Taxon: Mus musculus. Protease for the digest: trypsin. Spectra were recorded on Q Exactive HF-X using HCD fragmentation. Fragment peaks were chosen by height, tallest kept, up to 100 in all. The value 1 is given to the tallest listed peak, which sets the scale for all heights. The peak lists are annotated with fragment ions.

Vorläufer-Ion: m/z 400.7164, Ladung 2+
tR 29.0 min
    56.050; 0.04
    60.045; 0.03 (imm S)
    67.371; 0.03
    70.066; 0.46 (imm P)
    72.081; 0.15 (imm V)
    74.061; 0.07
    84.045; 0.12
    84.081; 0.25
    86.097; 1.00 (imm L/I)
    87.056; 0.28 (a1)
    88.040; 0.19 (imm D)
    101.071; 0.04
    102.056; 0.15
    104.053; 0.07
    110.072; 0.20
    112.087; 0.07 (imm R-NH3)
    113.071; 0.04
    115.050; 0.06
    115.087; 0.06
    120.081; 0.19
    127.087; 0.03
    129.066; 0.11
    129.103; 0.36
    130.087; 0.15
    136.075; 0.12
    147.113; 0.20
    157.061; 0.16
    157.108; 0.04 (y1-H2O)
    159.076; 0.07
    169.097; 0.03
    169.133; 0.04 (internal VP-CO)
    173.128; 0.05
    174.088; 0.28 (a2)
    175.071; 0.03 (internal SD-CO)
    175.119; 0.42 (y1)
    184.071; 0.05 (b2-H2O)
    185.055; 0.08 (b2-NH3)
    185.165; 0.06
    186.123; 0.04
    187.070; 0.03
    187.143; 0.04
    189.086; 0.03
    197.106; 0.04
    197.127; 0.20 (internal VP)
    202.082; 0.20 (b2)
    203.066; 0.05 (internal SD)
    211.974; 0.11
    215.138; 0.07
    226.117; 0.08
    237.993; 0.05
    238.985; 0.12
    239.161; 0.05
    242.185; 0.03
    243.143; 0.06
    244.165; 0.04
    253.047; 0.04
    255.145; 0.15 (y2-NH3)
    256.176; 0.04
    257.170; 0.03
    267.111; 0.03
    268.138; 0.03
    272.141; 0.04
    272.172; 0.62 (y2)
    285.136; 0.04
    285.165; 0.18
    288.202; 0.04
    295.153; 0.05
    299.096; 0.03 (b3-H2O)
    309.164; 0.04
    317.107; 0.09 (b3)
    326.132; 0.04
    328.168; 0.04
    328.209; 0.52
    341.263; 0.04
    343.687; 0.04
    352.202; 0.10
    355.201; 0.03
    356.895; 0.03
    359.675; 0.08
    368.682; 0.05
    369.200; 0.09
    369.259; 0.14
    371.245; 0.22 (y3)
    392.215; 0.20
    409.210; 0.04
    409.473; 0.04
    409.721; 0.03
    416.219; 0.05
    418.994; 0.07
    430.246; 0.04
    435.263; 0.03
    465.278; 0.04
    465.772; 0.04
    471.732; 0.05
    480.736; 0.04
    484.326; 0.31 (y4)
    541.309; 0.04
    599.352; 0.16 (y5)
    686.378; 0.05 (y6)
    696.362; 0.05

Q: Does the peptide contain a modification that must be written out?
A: Modifications to report: none.

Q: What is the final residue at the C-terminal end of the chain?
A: R = arginine.

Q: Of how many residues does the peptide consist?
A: The peptide has 7 residues.

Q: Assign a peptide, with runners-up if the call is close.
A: NSDLVPR
Confidence: confident, 99%
Other contenders: none

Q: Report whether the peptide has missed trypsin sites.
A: No.

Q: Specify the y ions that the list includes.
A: y1, y2, y3, y4, y5 and y6.

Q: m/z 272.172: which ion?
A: The ion at m/z 272.172 is y2, corresponding to the last 2 residues (PR), charge 1+.